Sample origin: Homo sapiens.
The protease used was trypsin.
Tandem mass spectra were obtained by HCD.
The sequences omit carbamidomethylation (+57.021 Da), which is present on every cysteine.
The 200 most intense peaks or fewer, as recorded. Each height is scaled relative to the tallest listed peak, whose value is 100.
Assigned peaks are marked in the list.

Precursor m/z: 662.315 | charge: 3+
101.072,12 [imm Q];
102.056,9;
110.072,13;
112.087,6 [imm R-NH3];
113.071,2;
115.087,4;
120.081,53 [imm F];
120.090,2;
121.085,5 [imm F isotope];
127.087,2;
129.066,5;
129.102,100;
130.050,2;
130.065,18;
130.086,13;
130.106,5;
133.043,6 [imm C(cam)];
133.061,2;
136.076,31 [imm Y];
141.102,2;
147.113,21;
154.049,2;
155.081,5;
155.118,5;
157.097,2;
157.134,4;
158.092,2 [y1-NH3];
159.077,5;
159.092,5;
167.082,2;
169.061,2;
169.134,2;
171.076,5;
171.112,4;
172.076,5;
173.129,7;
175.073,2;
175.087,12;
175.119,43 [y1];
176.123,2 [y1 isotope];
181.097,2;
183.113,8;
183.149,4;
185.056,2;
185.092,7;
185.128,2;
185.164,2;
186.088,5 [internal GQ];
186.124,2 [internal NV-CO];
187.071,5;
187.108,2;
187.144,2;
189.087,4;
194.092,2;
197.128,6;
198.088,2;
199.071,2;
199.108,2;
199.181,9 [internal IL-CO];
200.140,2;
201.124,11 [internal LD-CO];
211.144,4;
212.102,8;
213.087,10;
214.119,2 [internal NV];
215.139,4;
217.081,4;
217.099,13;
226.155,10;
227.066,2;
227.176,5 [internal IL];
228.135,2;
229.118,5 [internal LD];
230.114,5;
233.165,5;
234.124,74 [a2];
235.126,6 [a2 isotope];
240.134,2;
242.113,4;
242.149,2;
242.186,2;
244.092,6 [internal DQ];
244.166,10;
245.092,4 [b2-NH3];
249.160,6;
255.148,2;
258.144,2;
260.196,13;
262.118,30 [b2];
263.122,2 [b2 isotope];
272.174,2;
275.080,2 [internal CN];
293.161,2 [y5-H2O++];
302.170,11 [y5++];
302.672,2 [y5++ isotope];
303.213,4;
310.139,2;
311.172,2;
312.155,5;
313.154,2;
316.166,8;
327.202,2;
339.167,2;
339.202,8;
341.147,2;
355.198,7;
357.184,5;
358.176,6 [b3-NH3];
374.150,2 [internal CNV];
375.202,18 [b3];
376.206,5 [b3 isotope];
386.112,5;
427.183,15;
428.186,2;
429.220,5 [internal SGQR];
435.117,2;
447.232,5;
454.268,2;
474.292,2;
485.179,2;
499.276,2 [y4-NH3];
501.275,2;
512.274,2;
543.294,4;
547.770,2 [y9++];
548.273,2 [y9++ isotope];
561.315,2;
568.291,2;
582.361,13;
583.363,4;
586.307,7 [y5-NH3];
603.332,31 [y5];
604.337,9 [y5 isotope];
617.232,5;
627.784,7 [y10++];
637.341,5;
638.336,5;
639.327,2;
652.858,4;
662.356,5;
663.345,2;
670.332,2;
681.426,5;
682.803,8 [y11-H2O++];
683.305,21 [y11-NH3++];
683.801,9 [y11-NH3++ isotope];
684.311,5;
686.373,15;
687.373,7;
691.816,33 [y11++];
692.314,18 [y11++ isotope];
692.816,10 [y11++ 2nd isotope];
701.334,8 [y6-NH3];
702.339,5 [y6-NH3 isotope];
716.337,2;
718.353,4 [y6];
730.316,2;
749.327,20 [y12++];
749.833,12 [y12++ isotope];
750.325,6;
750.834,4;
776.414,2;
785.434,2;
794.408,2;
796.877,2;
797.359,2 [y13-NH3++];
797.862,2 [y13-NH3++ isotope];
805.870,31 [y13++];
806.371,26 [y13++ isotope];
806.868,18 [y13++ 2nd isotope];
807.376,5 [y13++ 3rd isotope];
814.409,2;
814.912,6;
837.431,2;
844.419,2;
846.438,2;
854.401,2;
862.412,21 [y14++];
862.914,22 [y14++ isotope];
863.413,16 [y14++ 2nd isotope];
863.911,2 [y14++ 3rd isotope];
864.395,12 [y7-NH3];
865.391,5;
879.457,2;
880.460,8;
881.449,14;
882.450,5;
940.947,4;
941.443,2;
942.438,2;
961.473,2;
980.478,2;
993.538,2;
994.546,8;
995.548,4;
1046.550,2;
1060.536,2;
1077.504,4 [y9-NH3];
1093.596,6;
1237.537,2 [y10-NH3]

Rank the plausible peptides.
- NFILDQCNVYN[+0.9840]SGQRR: 0.99

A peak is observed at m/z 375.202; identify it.
m/z 375.202 is b3: the first 3 residues (NFI), charge 1+.